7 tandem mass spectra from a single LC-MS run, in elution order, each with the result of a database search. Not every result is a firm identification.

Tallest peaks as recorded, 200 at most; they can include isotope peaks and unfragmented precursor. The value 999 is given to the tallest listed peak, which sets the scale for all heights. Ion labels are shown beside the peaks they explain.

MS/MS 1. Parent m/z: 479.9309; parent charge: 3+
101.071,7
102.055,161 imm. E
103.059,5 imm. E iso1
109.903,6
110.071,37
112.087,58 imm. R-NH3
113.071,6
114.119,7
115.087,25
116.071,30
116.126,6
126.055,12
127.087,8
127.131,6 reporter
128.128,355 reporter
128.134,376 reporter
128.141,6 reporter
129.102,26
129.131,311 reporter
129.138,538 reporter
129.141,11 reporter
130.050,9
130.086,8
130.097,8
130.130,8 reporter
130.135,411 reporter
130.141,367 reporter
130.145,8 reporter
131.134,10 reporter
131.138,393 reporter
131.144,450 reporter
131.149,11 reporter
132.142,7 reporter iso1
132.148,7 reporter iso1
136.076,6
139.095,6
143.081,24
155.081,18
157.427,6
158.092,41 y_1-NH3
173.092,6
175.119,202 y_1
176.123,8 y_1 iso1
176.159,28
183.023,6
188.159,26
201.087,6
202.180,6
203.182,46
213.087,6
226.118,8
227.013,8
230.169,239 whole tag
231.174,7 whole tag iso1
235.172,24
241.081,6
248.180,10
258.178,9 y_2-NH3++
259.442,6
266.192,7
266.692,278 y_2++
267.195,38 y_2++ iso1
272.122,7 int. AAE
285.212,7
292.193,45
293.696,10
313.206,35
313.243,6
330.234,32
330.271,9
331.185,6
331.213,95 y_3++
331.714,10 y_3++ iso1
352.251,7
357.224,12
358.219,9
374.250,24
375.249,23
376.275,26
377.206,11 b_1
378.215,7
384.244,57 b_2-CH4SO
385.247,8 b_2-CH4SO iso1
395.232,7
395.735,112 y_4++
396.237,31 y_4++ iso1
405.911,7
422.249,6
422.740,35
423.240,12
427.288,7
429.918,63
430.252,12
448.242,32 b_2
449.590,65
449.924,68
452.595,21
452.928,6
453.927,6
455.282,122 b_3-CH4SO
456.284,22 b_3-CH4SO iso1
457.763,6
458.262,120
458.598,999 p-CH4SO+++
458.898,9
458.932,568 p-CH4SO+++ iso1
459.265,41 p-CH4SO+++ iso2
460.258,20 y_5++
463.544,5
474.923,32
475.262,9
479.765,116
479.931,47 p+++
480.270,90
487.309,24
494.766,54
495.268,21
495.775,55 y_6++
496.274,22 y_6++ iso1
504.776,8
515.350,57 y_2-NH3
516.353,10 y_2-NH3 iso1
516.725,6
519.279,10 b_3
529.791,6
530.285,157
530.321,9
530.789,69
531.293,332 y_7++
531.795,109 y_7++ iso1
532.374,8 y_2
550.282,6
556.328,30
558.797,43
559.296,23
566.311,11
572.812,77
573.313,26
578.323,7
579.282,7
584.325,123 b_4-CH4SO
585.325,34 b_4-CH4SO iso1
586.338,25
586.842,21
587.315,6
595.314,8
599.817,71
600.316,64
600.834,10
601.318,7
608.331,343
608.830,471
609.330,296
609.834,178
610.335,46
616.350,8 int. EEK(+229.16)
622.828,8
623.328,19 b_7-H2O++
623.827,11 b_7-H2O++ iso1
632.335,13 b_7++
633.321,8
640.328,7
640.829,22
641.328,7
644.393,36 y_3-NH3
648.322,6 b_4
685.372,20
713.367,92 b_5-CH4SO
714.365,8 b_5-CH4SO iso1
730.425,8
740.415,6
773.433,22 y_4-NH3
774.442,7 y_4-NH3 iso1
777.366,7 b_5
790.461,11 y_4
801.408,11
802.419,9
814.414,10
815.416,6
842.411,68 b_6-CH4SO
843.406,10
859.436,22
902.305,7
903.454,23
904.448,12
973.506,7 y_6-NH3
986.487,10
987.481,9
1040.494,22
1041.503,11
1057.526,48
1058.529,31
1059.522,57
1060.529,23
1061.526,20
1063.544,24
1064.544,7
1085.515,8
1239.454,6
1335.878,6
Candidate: (+229.16)-M(+15.99)AAEEEK(+229.16)R (prob. 99%)
Monoisotopic mass: 1436.7699 Da | Mass error: +0.7 ppm | Source protein: Adenylosuccinate lyase (ADSL, P30566) | Protein's organism: Homo sapiens

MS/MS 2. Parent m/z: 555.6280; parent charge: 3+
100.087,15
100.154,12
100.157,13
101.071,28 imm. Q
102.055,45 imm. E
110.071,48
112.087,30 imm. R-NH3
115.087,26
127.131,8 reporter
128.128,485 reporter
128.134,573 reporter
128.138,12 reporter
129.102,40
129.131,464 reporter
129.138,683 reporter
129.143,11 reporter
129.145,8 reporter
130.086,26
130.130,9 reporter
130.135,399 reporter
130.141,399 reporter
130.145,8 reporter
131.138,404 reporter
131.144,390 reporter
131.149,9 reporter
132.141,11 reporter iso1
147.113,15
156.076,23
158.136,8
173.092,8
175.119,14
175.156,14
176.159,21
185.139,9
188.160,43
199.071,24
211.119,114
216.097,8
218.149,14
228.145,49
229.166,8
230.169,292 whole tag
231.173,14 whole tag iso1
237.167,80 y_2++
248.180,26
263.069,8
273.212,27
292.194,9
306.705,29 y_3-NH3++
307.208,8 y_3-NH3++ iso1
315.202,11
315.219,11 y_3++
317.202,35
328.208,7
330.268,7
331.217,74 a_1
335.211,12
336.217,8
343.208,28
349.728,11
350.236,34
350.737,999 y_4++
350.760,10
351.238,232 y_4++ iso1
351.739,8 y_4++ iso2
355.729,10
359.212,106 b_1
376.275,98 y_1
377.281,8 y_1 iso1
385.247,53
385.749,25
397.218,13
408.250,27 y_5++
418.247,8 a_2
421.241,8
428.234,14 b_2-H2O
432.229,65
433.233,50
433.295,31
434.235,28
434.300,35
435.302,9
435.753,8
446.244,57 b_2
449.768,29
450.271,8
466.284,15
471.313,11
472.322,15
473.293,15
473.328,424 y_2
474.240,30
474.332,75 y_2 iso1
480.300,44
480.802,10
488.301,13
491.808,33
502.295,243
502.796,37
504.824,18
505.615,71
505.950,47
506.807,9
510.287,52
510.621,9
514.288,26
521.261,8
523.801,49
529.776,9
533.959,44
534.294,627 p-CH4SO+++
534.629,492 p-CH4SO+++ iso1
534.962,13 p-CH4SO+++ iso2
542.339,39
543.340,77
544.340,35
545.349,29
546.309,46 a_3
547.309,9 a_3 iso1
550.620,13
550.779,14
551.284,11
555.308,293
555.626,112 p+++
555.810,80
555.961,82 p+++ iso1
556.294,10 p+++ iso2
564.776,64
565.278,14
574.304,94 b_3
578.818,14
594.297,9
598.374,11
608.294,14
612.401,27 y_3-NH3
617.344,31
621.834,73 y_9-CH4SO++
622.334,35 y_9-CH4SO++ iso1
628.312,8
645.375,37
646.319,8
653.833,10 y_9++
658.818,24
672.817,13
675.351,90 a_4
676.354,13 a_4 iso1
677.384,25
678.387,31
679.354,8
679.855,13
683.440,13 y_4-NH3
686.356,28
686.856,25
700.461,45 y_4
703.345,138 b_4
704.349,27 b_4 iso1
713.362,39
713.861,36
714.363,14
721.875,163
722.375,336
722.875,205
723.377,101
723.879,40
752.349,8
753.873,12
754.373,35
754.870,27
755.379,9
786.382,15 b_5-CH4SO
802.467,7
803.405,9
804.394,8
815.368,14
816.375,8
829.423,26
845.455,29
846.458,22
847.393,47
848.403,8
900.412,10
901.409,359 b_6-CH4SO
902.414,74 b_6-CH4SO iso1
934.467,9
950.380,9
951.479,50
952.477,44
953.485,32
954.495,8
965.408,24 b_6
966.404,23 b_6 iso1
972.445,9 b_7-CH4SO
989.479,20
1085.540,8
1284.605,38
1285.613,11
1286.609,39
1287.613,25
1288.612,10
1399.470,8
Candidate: (+229.16)-ESQEM(+15.99)DARPK(+229.16) (prob. 99%)
Monoisotopic mass: 1663.8605 Da | Mass error: +1.0 ppm | Source protein: Adaptin ear-binding coat-associated protein 1 (NECAP1, Q8NC96) | Protein's organism: Homo sapiens

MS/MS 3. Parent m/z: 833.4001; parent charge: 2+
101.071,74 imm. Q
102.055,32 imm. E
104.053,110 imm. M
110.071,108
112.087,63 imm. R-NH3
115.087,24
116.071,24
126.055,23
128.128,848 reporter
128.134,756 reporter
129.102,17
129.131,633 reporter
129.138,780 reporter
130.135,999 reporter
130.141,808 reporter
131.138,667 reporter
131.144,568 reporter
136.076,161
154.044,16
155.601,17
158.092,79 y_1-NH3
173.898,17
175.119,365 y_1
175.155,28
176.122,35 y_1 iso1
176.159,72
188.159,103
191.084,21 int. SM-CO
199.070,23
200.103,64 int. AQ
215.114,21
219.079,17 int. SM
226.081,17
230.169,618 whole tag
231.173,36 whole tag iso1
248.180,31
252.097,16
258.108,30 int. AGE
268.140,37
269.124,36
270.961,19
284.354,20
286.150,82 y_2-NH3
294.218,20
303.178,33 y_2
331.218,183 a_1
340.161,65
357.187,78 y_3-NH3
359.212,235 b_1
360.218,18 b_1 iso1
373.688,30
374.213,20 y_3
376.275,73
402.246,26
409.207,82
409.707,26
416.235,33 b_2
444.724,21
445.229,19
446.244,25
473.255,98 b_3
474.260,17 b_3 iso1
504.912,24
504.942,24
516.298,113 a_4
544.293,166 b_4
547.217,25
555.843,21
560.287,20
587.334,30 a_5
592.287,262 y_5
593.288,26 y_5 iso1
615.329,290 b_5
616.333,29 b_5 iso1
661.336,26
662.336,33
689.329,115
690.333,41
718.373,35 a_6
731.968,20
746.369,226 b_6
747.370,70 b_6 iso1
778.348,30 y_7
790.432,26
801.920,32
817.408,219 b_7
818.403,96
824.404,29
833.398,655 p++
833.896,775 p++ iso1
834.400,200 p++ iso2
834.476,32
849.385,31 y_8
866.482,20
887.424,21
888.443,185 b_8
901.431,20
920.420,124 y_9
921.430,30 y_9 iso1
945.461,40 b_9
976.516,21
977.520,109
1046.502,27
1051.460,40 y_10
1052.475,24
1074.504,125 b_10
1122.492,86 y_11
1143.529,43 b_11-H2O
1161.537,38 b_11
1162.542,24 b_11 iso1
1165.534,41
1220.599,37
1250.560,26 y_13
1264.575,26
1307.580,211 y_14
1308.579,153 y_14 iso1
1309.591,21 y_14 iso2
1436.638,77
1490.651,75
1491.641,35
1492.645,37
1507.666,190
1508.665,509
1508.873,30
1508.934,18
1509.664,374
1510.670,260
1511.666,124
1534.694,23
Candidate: (+229.16)-EGGAAMAAGESMAQR (prob. 99%)
Monoisotopic mass: 1664.7813 Da | Mass error: +2.6 ppm | Source protein: Oligoribonuclease, mitochondrial (REXO2, Q9Y3B8) | Protein's organism: Homo sapiens

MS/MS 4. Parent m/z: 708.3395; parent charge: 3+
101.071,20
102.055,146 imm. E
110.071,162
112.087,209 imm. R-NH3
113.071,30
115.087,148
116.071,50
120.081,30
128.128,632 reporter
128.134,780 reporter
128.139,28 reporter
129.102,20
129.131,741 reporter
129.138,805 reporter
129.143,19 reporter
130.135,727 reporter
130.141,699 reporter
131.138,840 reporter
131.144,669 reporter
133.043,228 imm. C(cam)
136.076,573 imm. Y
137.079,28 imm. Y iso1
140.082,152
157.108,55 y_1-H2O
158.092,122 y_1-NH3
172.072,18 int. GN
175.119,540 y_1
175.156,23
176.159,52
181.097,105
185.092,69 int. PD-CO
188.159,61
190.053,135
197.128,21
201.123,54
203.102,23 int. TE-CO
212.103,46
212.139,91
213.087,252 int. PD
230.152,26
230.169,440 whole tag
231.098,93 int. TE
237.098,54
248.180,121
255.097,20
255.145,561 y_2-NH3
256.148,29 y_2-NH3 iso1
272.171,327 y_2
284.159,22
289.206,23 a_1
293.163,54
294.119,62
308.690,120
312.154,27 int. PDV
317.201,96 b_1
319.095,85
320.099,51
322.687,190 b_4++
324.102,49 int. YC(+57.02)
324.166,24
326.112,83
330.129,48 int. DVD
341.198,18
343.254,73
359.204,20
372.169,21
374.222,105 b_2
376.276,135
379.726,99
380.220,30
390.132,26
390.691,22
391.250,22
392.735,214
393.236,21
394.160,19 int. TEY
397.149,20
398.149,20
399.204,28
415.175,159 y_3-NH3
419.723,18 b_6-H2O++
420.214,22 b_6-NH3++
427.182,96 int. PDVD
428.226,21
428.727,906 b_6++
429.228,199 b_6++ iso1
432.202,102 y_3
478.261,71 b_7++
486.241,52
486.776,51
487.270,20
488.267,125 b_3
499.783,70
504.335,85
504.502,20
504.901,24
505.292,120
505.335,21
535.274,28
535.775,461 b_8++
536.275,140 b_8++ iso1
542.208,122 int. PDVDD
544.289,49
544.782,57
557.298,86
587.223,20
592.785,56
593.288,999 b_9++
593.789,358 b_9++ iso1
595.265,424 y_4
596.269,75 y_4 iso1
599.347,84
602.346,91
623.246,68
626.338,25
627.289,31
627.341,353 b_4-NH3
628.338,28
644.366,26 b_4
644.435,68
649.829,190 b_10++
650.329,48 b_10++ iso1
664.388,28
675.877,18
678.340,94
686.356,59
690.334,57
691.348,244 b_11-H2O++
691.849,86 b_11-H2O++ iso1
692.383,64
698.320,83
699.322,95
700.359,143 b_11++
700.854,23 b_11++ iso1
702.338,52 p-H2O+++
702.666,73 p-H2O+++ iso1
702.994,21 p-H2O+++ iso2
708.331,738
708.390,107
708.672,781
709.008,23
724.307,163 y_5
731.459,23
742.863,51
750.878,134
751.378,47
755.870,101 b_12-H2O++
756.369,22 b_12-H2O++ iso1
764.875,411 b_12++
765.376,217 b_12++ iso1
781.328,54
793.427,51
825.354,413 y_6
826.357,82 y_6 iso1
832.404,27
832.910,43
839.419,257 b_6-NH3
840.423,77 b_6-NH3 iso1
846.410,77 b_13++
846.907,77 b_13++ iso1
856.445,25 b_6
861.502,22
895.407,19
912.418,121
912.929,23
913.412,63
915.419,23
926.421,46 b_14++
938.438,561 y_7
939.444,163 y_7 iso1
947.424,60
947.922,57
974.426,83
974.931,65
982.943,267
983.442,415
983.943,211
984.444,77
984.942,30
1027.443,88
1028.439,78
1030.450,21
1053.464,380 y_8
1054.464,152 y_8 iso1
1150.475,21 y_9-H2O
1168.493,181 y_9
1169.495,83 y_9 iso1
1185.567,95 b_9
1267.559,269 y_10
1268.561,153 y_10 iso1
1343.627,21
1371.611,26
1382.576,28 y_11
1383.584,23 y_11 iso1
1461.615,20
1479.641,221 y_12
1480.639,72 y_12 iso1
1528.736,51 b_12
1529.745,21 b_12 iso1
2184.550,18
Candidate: (+229.16)-SGNRPDVDDITEYC(+57.02)PR (prob. 99%)
Monoisotopic mass: 2121.9952 Da | Mass error: +0.7 ppm | Source protein: Receptor-interacting serine/threonine-protein kinase 1 (RIPK1, Q13546) | Protein's organism: Homo sapiens

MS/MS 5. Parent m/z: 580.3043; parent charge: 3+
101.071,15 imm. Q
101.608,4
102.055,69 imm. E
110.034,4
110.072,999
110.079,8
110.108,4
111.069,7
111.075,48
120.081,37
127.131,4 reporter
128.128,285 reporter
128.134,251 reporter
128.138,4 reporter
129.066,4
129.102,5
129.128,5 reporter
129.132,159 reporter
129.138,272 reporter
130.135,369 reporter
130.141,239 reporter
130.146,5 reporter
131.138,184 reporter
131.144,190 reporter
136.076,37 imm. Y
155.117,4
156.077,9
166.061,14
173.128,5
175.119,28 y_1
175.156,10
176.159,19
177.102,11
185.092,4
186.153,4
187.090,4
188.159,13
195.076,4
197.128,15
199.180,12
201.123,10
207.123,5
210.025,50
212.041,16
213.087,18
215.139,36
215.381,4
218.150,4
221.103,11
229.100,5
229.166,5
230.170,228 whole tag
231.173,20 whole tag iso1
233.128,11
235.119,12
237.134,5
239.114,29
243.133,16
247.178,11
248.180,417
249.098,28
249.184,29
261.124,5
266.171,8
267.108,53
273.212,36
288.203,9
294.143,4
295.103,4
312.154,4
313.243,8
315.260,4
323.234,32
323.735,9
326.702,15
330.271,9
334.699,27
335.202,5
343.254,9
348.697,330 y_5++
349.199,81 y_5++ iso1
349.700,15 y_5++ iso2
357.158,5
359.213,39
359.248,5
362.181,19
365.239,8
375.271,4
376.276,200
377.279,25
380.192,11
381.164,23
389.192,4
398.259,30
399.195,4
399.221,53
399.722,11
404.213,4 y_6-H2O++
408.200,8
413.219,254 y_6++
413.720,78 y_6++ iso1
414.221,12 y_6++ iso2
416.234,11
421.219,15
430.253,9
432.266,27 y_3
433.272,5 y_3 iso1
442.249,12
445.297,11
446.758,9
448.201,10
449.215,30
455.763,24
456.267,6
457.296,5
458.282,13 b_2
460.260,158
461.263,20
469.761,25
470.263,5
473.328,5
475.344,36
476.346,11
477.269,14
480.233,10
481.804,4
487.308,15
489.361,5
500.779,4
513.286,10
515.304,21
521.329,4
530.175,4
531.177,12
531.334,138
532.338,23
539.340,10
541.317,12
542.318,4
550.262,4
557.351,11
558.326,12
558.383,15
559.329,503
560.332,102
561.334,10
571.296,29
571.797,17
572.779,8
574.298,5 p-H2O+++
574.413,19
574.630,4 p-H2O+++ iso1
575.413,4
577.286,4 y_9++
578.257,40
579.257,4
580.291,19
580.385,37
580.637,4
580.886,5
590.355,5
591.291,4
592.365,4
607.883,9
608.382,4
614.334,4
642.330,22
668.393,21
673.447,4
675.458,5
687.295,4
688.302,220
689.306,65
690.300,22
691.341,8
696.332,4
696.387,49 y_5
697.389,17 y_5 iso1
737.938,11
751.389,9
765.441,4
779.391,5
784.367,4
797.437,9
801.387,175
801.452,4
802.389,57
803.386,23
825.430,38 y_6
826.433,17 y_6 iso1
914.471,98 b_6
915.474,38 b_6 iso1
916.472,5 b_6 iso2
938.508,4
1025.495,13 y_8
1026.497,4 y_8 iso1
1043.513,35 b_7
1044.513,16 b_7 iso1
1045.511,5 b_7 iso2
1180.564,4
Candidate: (+229.16)-DLQQEAETYRTR (prob. 80%)

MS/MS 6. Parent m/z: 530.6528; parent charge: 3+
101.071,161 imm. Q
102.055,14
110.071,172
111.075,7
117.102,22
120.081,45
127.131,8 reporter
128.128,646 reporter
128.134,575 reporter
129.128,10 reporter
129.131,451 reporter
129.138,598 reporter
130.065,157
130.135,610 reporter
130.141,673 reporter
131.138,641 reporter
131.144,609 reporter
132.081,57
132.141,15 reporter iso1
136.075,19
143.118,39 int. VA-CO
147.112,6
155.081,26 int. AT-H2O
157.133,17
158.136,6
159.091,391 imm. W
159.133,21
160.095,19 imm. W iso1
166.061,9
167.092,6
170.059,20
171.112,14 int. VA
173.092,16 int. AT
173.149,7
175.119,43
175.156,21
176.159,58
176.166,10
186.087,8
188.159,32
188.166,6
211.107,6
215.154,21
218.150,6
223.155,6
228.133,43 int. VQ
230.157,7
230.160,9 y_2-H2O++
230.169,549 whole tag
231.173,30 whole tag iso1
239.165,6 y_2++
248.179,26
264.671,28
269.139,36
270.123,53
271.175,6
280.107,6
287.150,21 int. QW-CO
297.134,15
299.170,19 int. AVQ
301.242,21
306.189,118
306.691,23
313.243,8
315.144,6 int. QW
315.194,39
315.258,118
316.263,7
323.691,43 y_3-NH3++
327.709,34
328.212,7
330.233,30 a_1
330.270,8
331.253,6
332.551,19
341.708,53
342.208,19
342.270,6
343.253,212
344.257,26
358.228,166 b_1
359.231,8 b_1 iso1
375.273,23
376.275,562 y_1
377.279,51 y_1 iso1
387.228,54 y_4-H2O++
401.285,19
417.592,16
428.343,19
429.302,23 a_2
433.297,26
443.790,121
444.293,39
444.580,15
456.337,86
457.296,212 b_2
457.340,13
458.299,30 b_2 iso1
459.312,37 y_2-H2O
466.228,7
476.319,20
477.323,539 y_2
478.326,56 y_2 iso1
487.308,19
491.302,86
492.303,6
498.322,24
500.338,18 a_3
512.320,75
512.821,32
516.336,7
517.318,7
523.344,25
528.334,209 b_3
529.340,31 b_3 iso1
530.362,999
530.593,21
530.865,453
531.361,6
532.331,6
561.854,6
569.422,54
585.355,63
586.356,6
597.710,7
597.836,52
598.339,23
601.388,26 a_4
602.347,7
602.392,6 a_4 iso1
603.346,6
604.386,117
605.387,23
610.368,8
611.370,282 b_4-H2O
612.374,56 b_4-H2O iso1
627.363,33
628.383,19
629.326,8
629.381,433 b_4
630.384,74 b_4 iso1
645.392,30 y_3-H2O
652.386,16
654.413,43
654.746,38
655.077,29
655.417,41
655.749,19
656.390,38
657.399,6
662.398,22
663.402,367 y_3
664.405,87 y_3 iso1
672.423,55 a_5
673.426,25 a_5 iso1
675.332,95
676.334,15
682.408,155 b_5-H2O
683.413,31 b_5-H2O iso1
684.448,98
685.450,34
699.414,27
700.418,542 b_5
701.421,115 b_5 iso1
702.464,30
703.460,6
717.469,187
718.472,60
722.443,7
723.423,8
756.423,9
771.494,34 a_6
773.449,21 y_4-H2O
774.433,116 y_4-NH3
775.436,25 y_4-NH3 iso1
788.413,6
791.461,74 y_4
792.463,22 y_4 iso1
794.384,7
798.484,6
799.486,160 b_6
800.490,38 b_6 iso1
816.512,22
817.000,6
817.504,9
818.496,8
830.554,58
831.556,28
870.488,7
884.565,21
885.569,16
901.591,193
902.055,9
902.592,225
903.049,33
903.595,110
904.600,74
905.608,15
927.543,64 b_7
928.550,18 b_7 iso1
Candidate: (+229.16)-QVATAVQWTK(+229.16) (prob. 99%)
Monoisotopic mass: 1588.9343 Da | Mass error: +1.4 ppm | Source protein: Integrin alpha-5 (ITGA5, P08648) | Protein's organism: Homo sapiens

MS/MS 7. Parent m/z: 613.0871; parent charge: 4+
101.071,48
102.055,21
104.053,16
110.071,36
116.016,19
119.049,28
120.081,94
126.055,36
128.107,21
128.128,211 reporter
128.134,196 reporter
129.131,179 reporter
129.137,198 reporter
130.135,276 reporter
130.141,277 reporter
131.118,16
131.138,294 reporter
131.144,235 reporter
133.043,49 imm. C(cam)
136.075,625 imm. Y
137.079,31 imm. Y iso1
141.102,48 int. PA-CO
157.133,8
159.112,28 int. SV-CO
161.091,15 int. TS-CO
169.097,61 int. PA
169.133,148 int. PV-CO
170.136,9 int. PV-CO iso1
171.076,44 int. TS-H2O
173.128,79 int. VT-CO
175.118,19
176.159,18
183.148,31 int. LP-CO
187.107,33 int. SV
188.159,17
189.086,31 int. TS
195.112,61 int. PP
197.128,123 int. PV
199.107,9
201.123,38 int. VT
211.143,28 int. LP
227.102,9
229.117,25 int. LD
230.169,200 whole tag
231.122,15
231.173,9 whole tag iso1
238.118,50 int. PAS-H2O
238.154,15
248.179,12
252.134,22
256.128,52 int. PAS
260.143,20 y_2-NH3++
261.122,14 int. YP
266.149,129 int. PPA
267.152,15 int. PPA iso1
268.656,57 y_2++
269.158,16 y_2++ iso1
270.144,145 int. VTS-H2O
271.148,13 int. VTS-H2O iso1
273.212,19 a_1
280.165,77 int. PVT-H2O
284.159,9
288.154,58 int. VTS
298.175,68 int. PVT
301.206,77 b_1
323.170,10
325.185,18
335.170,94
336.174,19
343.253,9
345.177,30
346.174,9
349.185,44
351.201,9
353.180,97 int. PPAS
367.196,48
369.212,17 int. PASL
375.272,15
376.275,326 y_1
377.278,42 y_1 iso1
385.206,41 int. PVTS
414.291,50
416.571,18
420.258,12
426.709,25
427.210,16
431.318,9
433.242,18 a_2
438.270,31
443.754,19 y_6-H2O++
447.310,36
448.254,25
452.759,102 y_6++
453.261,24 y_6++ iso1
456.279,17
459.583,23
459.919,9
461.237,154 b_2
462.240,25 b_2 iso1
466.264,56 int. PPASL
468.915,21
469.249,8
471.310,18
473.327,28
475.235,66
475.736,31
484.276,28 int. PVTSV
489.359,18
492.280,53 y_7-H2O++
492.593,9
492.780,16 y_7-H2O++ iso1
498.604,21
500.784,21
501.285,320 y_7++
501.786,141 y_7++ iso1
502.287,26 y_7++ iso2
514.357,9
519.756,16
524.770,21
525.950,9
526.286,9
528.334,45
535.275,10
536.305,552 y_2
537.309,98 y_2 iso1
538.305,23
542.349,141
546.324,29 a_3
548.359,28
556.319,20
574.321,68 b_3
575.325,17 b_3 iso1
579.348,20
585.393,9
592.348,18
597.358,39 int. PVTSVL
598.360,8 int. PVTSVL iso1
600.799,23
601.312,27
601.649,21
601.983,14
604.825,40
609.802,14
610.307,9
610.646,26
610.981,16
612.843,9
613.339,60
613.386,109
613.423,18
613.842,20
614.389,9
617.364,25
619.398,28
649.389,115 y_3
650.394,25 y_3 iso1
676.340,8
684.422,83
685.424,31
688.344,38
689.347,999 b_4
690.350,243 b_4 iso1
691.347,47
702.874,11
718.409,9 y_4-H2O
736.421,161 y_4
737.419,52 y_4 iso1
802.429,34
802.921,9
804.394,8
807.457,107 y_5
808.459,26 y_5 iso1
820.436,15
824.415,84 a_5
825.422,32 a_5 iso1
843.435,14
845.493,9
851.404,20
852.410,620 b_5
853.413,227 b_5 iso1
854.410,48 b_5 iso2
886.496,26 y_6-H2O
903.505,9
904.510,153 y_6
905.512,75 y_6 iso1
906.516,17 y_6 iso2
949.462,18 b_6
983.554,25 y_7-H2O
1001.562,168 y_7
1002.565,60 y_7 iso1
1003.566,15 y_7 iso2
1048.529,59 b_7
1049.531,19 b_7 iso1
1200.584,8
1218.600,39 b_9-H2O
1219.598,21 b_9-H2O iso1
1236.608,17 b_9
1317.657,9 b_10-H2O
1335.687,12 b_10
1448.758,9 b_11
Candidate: (+229.16)-AC(+57.02)LDYPVTSVLPPASLC(+57.02)K(+229.16) (prob. 99%)
Monoisotopic mass: 2448.3162 Da | Mass error: +1.2 ppm | Source protein: Pituitary tumor-transforming gene 1 protein-interacting protein (PTTG1IP, P53801) | Protein's organism: Homo sapiens

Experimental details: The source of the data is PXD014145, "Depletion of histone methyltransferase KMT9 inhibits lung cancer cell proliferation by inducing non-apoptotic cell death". The sample under study is from Homo sapiens. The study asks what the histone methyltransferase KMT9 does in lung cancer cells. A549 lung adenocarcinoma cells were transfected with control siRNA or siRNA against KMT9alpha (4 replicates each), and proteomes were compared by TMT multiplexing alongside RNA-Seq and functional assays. Cells lysed in RapiGest/HEPES, reduced (DTT), alkylated (iodoacetamide), two-step trypsin digestion, iST desalting, TMT-10plex labelling, high-pH reversed-phase fractionation; nanoLC C18 on Q Exactive Plus, DDA top-10. Experimental condition: strain: A549; material: cells; time: 3 days after transfection; medium: DMEM with 10% fetal calf serum; mixed conditions: siControl and siKMT9alpha knock-down, 4 replicates each. enzyme=trypsin. Fragment ions were generated by HCD.